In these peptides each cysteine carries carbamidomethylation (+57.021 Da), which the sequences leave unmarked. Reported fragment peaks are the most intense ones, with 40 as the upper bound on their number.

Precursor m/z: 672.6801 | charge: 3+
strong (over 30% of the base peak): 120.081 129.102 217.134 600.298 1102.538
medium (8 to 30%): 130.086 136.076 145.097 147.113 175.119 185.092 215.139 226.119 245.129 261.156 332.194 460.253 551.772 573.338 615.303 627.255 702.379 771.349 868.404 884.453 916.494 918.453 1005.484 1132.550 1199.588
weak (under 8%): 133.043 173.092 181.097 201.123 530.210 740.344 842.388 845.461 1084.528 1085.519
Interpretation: ATPSVTLFPPSSEELQANK (prob. 99%)
Modified residues: none
Chemical formula: C89H142N22O31
Precursor error: -1.3 ppm
Cleavages seen: 11 of 18
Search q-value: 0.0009
Protein: Immunoglobulin lambda-like polypeptide 1 (IGLL1, P15814)
Order taken from the database: A1-T2, P3-F8, S12-E13
Fragment annotation: [(147.113, "y1"), (261.156, "y2"), (332.194, "y3"), (460.253, "y4"), (573.338, "y5"), (702.379, "y6"), (918.453, "y8"), (1005.484, "y9"), (1102.538, "y10"), (551.772, "y10²⁺"), (1199.588, "y11"), (600.298, "y11²⁺"), (173.092, "b2"), (129.102, "y1-H2O"), (130.086, "y1-NH3"), (1084.528, "y10-H2O"), (1085.519, "y10-NH3"), (145.097, "a2"), (185.092, "PS internal"), (201.123, "VT internal"), (215.139, "TL internal"), (217.134, "FP-CO internal"), (245.129, "FP internal"), (530.210, "PSSEE internal"), (120.081, "F immonium")]

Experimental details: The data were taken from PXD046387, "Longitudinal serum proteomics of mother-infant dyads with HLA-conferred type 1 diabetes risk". The origin of the sample is Homo sapiens. Conditions of this sample: material: cord blood serum; clinical group: HLA-conferred type 1 diabetes risk; time: birth. Protein cleavage by trypsin. Mass spectrometer Q Exactive HF, fragmentation HCD.